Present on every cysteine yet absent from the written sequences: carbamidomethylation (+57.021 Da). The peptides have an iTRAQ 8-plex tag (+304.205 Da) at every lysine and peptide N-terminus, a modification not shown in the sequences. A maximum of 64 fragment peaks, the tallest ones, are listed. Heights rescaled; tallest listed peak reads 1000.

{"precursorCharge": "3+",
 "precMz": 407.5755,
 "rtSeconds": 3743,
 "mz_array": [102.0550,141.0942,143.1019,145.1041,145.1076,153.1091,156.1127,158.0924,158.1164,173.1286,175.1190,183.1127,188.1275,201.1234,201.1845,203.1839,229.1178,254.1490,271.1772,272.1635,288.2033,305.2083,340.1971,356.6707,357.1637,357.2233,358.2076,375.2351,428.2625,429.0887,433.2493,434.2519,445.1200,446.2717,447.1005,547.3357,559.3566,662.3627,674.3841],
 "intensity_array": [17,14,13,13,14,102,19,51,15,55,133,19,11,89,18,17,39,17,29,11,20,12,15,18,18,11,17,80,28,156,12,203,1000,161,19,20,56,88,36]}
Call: ELDLASLR
Est. probability: 0.99
Could also be: none in contention
PTMs: only the fixed ones
Precursor error: -2.6 ppm
Explained intensity: 37%
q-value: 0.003
Protein: Retinol dehydrogenase 14 (Rdh14, A6HAN7)
Neutral mass: 1219.705 Da
Annotated peaks:
  102.0550 Imm-E
  158.0924 y1-NH3
  175.1190 y1
  254.1490 int. LAS-H2O
  271.1772 y2-NH3
  272.1635 int. LAS
  288.2033 y2
  305.2083 cleaved tag
  357.2233 y3-H2O
  358.2076 y3-NH3
  375.2351 y3
  428.2625 y4-H2O
  434.2519 b1
  446.2717 y4
  547.3357 b2
  559.3566 y5
  662.3627 b3
  674.3841 y6

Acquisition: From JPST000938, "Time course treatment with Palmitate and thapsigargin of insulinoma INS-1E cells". Species sampled: Rattus rattus. Digest: trypsin. The peptide ions were fragmented by HCD; the mass spectrometer was LTQ Orbitrap Velos.